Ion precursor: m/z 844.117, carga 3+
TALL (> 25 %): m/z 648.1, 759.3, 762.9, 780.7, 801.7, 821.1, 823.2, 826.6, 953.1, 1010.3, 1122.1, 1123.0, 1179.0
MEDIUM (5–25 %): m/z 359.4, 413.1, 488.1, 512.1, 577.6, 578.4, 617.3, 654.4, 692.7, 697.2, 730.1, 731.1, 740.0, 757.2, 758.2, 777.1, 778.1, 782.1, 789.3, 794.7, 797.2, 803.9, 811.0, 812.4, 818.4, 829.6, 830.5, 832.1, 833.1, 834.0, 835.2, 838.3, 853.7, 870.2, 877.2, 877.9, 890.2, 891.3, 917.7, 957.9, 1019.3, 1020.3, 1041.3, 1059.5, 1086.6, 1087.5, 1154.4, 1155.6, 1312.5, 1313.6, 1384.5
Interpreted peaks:
- b13^2, 821.1
- b19^2, 1179.0
- b10-H2O^2, 648.1
- b18^2, 1122.1
- b4, 757.2
- y7, 890.2
- y6, 777.1
- b17^2, 1086.6
- y8, 1019.3
- b8, 1154.4
- y7+i, 891.3
- y5, 617.3
- y6+i, 778.1
- y4, 488.1
- b5, 870.2
- b7, 1041.3
- precursor-H2O^3, 838.3
- b4+i, 758.2
- b10, 1312.5
- b14^2, 877.2
- y8+i, 1020.3
ID: [+229.1629]-LEWVLGNISAAQELC[+57.0215]EEALR [90%]
Molecular formula: C108[13C]4H181N28[15N]O35S | Share of listed intensity explained: 33% | Bonds covered: 13 of 19 | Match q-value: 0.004 | Source protein: Pre-mRNA-processing factor 6 (Prpf6, Q91YR7) | Residues: 684-703 | Observed mass: 2529.329 Da | Order taken from the database: L1-V4, G6-N7, S9-A10, A11-Q12

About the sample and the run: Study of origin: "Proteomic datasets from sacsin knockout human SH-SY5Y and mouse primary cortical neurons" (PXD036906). Sample source (organism): Mus musculus. Proteins were cut into peptides with trypsin. Precursor fragmentation: CID. Expect fragment mass errors of up to 0.5 m/z.